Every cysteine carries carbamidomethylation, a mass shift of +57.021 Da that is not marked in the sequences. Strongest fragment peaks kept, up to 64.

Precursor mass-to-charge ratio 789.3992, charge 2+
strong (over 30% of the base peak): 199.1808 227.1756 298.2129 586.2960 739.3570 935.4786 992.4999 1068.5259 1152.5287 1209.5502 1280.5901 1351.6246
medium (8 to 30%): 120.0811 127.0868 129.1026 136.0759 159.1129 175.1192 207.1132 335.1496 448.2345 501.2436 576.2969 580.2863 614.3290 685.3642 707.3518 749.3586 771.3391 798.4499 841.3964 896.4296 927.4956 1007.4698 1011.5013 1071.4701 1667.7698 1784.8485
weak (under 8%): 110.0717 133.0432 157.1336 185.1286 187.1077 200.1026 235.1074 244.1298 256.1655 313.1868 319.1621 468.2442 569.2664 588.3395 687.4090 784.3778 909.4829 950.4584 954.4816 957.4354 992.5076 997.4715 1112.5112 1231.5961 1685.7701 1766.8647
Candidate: LLAAGCGPVYQLCR 99%
PTMs: only the fixed ones
Calculated monoisotopic mass: 1576.7854 Da
Precursor error: -1.0 ppm
Bond coverage: 11 of 13
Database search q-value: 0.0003
Precursor neutral mass: 1576.784 Da
Residues whose order the peaks leave open: P8-V9
Ions assigned: C(cam) immonium (133.0432); Y immonium (136.0759); internal-LA-CO (157.1336); y1 (175.1192); internal-LA (185.1286); a2 (199.1808); internal-AAG (200.1026); b2 (227.1756); internal-LAA (256.1655); b3 (298.2129); internal-LAAG (313.1868); y2 (335.1496); y3 (448.2345); y7++ (468.2442); y4 (576.2969); y5 (739.3570); y7 (935.4786); y8 (992.4999); y9 (1152.5287); y10 (1209.5502); y11 (1280.5901); y12 (1351.6246)

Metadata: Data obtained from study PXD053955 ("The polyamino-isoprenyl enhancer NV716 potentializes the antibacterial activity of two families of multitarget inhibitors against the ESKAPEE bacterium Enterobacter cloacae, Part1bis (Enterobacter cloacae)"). The sample material stems from Enterobacter cloacae. Sample details: strain: ATCC 23355; material: cell lysate; extract: streptavidin enrichment of click-labelled proteins. Enzyme: trypsin. Data were collected on Q Exactive Plus. These are deconvoluted peaks, so an ion of higher charge, the precursor included, can appear at its 1+ m/z.